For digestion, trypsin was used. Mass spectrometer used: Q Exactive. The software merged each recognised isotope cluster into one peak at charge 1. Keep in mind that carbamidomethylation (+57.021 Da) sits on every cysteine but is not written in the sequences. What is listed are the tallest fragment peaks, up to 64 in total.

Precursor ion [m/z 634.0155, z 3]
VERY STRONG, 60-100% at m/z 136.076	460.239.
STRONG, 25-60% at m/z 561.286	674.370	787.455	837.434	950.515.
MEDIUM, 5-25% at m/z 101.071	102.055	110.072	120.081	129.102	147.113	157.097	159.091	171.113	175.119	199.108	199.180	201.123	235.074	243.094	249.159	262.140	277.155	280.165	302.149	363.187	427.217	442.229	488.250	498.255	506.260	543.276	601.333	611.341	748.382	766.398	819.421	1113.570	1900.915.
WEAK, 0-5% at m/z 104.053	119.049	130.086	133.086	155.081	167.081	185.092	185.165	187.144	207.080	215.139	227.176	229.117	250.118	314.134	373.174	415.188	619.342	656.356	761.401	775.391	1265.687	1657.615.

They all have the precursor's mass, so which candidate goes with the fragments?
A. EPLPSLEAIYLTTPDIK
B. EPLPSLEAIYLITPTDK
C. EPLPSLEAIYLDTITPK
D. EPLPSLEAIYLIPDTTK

EPLPSLEAIYLITPTDK, listed as B. Matches (b and y ions) = 7 for A, 10 for B, 7 for C and 8 for D.

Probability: 0.99
Ions assigned: 136.076 (imm. Y) | 460.239 (y4) | 950.515 (b9) | 674.370 (y6) | 561.286 (y5) | 837.434 (b8) | 787.455 (y7) | 249.159 (int. IY-CO) | 498.255 (int. PSLEA) | 427.217 (int. PSLE) | 262.140 (y2) | 147.113 (y1) | 129.102 (y1-H2O) | 442.229 (y4-H2O) | 277.155 (int. IY) | 611.341 (int. PSLEAI) | 199.180 (int. LI-CO) | 201.123 (int. SL) | 748.382 (b7-H2O) | 363.187 (y3) | 102.055 (a1) | 766.398 (b7) | 819.421 (b8-H2O) | 157.097 (int. PS-CO) | 199.108 (a2) | 543.276 (y5-H2O) | 506.260 (b5-H2O) | 215.139 (int. IT) | 619.342 (b6-H2O) | 656.356 (y6-H2O) | 167.081 (int. PS-H2O) | 227.176 (int. LI) | 314.134 (int. PTD) | 187.144 (int. IT-CO) | 130.086 (y1-NH3) | 185.092 (int. PS)